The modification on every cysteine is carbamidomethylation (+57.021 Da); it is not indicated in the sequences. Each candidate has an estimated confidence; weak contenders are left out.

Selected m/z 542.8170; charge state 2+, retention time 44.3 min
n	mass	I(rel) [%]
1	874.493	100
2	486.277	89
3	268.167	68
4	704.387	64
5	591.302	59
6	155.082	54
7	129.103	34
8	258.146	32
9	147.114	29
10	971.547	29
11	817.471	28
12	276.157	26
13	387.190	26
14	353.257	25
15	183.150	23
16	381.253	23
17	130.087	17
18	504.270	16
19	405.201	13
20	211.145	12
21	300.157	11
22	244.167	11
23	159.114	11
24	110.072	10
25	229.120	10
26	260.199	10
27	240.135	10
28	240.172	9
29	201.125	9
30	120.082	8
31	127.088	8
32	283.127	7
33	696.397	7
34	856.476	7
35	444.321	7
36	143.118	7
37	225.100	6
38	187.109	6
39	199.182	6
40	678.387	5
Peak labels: 874.493 is y8; 486.277 is y9^2; 268.167 is b3; 704.387 is y6; 591.302 is y5; 155.082 is internal PG; 129.103 is y1-H2O; 258.146 is y2-H2O; 147.114 is y1; 971.547 is y9; 817.471 is y7; 276.157 is y2; 387.190 is y3-H2O; 353.257 is a4; 183.150 is a2; 381.253 is b4; 130.087 is y1-NH3; 504.270 is y4; 405.201 is y3; 211.145 is b2; 159.114 is internal SV-CO; 229.120 is internal VE; 240.172 is a3; 201.125 is internal LS; 127.088 is internal PG-CO; 856.476 is y8-H2O; 187.109 is internal SV
Peptide: LPGLLSVEEK (confidence 0.99)
Mods: none
Molecular formula: C49H85N11O16
Precursor mass error: +1.7 ppm
Backbone bonds with an ion: 9 of 9
Organism: Homo sapiens
Observed mass: 1083.619 Da

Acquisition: Organism of origin: Homo sapiens. The peptide ions were fragmented by HCD.